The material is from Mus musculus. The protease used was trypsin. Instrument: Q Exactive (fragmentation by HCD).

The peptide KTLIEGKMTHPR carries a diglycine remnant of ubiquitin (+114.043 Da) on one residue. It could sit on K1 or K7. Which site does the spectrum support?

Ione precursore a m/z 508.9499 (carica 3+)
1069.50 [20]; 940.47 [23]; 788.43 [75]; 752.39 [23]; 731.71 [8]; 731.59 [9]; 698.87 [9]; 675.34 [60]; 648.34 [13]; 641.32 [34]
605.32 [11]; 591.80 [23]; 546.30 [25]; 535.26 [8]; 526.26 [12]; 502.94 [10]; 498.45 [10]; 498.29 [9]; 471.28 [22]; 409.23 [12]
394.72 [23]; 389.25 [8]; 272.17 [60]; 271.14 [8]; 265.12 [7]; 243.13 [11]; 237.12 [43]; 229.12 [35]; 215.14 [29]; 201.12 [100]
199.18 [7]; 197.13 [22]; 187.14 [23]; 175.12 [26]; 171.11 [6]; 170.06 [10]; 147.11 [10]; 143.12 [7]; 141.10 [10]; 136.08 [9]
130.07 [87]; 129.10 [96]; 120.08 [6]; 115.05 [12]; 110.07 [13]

What is seen for y9²⁺ at 591.80, y7 at 940.47 and y8 at 1069.50 fits K7 and does not fit K1. It sits on K7: KTLIEGK[GG]MTHPR.

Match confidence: 0.99
Fragment ions: 175.12 y1 | 272.17 y2 | 409.23 y3 | 641.32 y5 | 940.47 y7 | 1069.50 y8 | 535.26 y8²⁺ | 591.80 y9²⁺ | 648.34 y10²⁺ | 698.87 y11²⁺ | 526.26 y8-H2O²⁺ | 502.94 p-H2O³⁺ | 110.07 imm. H